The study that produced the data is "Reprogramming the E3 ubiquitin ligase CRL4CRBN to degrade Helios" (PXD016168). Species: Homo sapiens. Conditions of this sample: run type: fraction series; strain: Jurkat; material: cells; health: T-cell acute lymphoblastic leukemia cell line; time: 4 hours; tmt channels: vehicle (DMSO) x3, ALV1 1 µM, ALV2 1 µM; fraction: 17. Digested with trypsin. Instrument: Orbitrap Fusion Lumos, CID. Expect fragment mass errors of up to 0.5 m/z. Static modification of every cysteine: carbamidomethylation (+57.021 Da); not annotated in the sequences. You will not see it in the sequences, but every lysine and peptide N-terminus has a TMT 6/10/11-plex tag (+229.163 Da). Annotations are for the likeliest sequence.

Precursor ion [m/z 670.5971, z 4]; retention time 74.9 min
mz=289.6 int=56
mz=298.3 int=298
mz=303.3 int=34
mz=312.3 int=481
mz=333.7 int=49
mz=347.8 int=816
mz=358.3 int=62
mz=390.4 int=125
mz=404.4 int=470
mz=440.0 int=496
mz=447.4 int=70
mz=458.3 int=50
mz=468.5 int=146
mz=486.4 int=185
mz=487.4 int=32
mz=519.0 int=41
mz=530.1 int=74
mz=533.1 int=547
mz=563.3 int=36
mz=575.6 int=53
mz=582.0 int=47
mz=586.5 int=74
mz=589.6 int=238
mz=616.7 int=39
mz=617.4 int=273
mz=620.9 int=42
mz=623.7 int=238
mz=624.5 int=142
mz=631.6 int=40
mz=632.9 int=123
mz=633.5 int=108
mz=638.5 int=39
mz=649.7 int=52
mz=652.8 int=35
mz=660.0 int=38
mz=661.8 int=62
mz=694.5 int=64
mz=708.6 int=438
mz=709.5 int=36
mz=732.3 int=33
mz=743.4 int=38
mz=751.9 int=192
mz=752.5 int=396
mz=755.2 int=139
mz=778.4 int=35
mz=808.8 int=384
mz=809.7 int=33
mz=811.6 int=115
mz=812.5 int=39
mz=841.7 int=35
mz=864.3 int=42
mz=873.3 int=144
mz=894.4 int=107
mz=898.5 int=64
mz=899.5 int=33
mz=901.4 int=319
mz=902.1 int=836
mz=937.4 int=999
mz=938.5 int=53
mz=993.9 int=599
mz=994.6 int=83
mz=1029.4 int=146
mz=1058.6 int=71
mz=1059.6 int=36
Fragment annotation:
y2: 303.3
y8: 898.5
y9: 1058.6
y11^2: 660.0
y12^2: 708.6
y13^2: 751.9
y14^2: 808.8
y15^2: 873.3
y16^2: 901.4
y17^2: 937.4
y18^2: 993.9
y19^2: 1029.4
b1: 358.3
b2: 486.4
b3^2: 312.3
b4: 694.5
b4^2: 347.8
b5^2: 404.4
b6^2: 440.0
b7^2: 468.5
b8^2: 533.1
b9^2: 589.6
b10^2: 632.9
b12^2: 755.2
a2: 458.3
y7 or b13^2: 811.6
b2 13C: 487.4
y8 13C: 899.5
y9 13C: 1059.6
Plausible peptides:
1) QQHALAGEISPFLCSGSHQVQR	99%
Calculated monoisotopic mass: 2678.3550 Da | Precursor mass error: +1.6 ppm | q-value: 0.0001 | Protein match: Transformation/transcription domain-associated protein (TRRAP, Q9Y4A5) | Location: 2644-2665 | Residues the ladder does not order: S15-V20, Q21-R22